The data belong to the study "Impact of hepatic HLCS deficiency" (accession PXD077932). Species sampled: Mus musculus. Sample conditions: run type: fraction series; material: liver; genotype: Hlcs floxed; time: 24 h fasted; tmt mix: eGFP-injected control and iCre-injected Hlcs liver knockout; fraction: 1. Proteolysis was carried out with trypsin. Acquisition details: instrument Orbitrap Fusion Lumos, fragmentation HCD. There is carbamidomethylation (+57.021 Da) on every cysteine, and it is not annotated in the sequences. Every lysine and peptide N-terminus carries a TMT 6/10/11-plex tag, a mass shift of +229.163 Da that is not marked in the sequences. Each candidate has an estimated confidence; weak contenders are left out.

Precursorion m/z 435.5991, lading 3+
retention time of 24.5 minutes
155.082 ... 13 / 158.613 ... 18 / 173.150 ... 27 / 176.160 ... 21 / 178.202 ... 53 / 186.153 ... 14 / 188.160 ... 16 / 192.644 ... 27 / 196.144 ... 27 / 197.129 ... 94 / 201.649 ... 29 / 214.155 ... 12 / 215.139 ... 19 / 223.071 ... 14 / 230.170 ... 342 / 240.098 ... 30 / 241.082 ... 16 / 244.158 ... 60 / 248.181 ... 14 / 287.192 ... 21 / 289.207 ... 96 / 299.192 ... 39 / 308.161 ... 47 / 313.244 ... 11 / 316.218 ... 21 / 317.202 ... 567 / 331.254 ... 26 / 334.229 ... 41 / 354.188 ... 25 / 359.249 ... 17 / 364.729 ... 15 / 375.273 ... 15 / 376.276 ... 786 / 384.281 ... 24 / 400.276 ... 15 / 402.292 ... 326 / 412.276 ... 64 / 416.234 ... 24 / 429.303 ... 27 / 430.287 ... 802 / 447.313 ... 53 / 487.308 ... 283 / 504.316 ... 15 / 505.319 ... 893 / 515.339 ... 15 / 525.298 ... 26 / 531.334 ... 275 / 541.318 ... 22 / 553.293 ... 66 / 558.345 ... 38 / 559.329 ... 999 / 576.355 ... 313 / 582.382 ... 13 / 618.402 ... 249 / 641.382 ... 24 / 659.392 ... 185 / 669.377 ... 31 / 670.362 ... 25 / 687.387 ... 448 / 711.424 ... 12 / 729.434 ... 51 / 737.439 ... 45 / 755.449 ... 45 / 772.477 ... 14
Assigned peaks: 376.28 (y1 +K) | 505.32 (y2 +E) | 618.40 (y3 +L) | 317.20 (b1 +S) | 430.29 (b2 +I) | 559.33 (b3 +E) | 687.39 (b4 +Q) | 359.25 (y1-NH3) | 487.31 (y2-H2O) | 244.16 (y2-H2O++) | 729.43 (y4-NH3) | 364.73 (y4-H2O++) | 412.28 (b2-H2O) | 541.32 (b3-H2O) | 669.38 (b4-H2O) | 670.36 (b4-NH3) | 289.21 (a1) | 402.29 (a2) | 531.33 (a3) | 659.39 (a4) | 230.17 (tag ion)
Call: SIEQLEK
Certainty: 0.99
Lower-ranked matches: none close
Molecular formula: C52[13C]8H103N11[15N]2O18
Precursor error: +0.1 ppm
Intensity explained: 82%
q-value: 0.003
Taxon: Mus musculus
Measured neutral mass: 1303.775 Da